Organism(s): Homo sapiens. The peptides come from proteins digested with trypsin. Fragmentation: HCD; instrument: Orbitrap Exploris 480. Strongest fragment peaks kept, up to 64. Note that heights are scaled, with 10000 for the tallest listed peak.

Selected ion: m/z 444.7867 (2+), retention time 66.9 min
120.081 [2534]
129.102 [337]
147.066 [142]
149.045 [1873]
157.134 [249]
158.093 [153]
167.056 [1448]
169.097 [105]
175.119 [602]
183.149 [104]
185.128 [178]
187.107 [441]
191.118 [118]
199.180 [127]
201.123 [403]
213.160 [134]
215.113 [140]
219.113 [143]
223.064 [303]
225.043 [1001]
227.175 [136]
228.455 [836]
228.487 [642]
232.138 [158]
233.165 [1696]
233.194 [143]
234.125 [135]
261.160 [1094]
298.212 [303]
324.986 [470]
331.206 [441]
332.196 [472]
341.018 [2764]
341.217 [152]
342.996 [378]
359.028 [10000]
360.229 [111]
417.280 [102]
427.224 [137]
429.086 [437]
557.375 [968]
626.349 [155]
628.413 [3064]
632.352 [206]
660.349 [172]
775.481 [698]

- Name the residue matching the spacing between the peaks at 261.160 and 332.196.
  Subtraction gives 71.036, which matches the residue mass of alanine (A) (71.037).

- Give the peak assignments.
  {"175.119": "y1 +R", "232.138": "y2 +G", "331.206": "y3 +V", "557.375": "y5 +II", "628.413": "y6 +A", "775.481": "y7 +F", "261.160": "b2 +LF", "332.196": "b3 +A", "158.093": "y1-NH3", "215.113": "y2-NH3", "233.165": "a2", "298.212": "internal AII", "120.081": "immonium F"}

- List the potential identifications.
  1) LFAIIVGR - 99%